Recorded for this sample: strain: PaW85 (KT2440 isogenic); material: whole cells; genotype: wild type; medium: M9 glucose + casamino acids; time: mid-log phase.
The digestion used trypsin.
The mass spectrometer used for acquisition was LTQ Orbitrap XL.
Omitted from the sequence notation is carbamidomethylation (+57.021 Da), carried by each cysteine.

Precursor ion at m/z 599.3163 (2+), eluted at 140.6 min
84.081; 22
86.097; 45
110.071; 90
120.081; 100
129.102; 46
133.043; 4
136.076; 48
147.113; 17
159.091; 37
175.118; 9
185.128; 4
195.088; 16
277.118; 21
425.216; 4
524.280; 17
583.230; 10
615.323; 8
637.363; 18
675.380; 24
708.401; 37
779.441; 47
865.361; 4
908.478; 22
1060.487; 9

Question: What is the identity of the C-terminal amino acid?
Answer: That is arginine (R).

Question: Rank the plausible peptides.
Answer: AAFEAALVYSR [near certain, 99%]

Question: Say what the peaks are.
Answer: 86.10 -> immonium L/I, 120.08 -> immonium F, 136.08 -> immonium Y, 175.12 -> y1, 185.13 -> int. AL, 277.12 -> int. FE, 425.22 -> y3, 524.28 -> y4, 637.36 -> y5, 708.40 -> y6, 779.44 -> y7, 908.48 -> y8

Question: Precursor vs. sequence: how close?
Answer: Calc. m/z 599.3168, error -0.8 ppm.